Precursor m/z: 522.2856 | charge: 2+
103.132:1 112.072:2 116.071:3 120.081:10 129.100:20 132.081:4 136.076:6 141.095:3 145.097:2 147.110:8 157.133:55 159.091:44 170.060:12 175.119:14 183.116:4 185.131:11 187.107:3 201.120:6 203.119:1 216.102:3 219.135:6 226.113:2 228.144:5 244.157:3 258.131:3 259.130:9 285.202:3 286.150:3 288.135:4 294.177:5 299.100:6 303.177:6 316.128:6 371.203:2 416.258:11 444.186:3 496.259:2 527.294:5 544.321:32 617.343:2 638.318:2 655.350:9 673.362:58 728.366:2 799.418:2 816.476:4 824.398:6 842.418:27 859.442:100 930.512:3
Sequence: AIWEQIQR (confidence 0.99)
Formula: C47H74N14O13; Monoisotopic mass: 1042.5560 Da; Precursor error: +0.6 ppm; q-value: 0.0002; Order not fixed by the main ion series: A1-I2
Annotation: 175.119 -> y(1), 303.177 -> y(2), 416.258 -> y(3), 544.321 -> y(4), 673.362 -> y(5), 859.442 -> y(6), 185.131 -> b(2), 371.203 -> b(3), 286.150 -> y(2)-NH3, 527.294 -> y(4)-NH3, 655.350 -> y(5)-H2O, 842.418 -> y(6)-NH3, 157.133 -> a(2), 288.135 -> WE-CO internal, 316.128 -> WE internal, 444.186 -> WEQ internal, 159.091 -> imm(W)

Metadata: Proteins were subjected to digestion with trypsin.